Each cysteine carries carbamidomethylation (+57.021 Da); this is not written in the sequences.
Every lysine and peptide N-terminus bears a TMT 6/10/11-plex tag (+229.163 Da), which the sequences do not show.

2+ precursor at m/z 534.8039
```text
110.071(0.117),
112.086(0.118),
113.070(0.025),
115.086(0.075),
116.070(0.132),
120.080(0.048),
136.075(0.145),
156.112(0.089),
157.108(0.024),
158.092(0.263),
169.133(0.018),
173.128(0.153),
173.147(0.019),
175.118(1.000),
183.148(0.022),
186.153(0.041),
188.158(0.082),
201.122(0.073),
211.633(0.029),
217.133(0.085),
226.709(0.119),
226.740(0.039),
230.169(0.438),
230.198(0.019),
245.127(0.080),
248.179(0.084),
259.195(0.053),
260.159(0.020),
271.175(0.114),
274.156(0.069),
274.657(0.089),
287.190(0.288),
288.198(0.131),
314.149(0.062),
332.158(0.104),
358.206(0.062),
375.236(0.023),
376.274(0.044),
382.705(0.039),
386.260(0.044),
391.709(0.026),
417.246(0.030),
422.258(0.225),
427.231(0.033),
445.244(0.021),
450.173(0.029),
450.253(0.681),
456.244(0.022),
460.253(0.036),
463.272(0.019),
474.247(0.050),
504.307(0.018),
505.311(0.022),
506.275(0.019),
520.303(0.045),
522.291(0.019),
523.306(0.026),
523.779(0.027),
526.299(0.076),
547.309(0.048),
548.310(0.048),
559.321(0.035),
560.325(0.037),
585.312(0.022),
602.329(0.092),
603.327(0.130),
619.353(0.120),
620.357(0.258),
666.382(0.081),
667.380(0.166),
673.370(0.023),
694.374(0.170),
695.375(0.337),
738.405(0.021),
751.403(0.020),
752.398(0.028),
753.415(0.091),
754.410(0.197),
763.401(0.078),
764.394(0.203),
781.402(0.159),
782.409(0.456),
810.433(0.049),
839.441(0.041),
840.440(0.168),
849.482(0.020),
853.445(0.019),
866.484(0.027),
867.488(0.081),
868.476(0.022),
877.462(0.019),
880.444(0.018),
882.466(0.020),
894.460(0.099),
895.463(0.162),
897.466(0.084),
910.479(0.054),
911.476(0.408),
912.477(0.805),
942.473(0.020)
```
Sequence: GYPFSLR, probability 99%
Modified residues: only the fixed ones
Calculated mass: 1067.5967 Da
Explained intensity: 55%
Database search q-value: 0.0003
Measured neutral mass: 1067.593 Da
Residues the ladder does not order: none
Fragment annotation: 112.086 [immonium R-NH3], 120.080 [immonium F], 136.075 [immonium Y], 157.108 [y(1)-H2O], 158.092 [y(1)-NH3], 173.128 [internal SL-CO], 175.118 [y(1)], 201.122 [internal SL], 217.133 [internal PF-CO], 230.169 [whole tag], 245.127 [internal PF], 259.195 [a(1)], 271.175 [y(2)-NH3], 287.190 [b(1)], 288.198 [y(2)], 314.149 [internal PFS-H2O], 332.158 [internal PFS], 358.206 [y(3)-NH3], 375.236 [y(3)], 382.705 [y(6)-H2O^2], 391.709 [y(6)^2], 422.258 [a(2)], 445.244 [internal PFSL], 450.253 [b(2)], 504.307 [y(4)-H2O], 522.291 [y(4)], 526.299 [precursor-NH3^2], 547.309 [b(3)], 602.329 [y(5)-NH3], 619.353 [y(5)], 666.382 [a(4)], 694.374 [b(4)], 753.415 [a(5)], 763.401 [b(5)-H2O], 764.394 [y(6)-H2O], 781.402 [b(5)], 782.409 [y(6)], 866.484 [a(6)], 894.460 [b(6)]

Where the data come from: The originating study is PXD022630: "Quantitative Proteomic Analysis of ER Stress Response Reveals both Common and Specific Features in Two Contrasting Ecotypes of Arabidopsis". The sample originates from Arabidopsis thaliana. Experimental condition: material: whole seedlings. Protease: trypsin. Instrument: Q Exactive, HCD.